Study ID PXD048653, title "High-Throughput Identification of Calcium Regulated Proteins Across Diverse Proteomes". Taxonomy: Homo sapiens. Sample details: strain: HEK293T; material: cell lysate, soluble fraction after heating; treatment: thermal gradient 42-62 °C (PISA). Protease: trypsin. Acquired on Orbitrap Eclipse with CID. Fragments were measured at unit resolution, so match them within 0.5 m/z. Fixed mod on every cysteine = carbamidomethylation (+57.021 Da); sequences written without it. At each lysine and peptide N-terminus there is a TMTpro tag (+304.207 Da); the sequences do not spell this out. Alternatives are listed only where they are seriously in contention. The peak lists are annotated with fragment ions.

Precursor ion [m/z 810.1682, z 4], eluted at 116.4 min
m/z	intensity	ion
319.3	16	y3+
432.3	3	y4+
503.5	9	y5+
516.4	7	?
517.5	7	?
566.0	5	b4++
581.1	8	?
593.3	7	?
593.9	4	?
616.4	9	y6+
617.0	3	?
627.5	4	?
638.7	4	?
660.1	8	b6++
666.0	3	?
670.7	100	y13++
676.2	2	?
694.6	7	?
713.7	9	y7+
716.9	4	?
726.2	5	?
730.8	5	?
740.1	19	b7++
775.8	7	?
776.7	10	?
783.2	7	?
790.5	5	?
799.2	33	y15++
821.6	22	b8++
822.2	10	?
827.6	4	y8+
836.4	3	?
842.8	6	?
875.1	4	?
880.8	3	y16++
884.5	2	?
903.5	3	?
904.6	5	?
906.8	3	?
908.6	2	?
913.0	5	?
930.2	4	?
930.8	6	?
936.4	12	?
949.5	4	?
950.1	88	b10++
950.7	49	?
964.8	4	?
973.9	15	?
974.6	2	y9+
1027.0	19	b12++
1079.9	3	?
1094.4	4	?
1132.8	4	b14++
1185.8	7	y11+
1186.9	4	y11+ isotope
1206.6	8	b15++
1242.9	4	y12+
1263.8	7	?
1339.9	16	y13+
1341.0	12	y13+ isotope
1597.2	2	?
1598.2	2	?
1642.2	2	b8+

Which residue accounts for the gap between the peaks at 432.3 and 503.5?
The gap comes to 71.2. The residue that fits is alanine (A), residue mass 71.0.

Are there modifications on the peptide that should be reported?
Yes. Present: oxidation on M15.

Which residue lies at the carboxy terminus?
R = arginine.

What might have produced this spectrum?
KFFVTSCYPCPGPNM(ox)NPIALGSR
Chance of being right: 0.99

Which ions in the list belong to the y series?
y3, y4, y5, y6, y7, y8, y9, y11, y12, y13, y15 and y16.

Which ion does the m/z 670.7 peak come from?
Ion y13++ is the peak at m/z 670.7: the last 13 residues (PGPNMNPIALGSR), charge 2+.

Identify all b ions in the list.
b4, b6, b7, b8, b10, b12, b14 and b15.

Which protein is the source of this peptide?
BCAS3 microtubule associated cell migration factor (BCAS3, Q9H6U6), residues 216 to 238.